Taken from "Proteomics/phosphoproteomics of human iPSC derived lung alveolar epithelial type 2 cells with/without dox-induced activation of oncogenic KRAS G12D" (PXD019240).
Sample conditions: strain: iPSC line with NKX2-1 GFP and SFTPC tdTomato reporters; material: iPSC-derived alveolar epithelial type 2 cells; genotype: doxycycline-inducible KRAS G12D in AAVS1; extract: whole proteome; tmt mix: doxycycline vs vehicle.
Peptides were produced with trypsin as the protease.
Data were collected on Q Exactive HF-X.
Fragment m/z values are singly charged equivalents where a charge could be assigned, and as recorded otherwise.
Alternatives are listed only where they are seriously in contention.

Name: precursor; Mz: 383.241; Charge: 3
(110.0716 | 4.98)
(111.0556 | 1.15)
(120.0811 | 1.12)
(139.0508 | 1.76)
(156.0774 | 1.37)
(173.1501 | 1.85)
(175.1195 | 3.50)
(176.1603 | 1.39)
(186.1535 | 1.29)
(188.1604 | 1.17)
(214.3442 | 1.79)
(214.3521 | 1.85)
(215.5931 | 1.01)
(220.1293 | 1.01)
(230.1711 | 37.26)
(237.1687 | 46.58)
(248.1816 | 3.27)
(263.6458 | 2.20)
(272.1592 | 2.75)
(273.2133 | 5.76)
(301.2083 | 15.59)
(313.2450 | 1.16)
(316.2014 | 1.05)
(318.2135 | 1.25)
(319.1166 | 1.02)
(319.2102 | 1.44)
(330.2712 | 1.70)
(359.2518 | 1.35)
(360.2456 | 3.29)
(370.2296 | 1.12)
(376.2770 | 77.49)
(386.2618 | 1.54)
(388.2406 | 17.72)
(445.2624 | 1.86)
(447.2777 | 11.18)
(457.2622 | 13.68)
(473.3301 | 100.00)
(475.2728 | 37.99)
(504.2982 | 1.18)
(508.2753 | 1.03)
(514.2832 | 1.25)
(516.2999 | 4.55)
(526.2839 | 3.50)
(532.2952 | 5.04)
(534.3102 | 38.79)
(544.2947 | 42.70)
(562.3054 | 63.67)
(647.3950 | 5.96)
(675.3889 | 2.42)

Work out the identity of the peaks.
tag ion at 230.17, y2^2 at 237.17, a1 at 273.21, b1 at 301.21, y1-NH3 at 359.25, a2 at 360.25, b2-H2O at 370.23, y1 at 376.28, b2 at 388.24, a3 at 447.28, b3-H2O at 457.26, y2 at 473.33, b3 at 475.27, a4 at 534.31, b4-H2O at 544.29, b4 at 562.31, a5 at 647.40, b5 at 675.39

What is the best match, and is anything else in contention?
[TMT6plex]-ASSSLPK[TMT6plex], very likely, 95%

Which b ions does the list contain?
b1, b2, b3, b4 and b5.

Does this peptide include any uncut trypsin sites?
Missed sites: 0.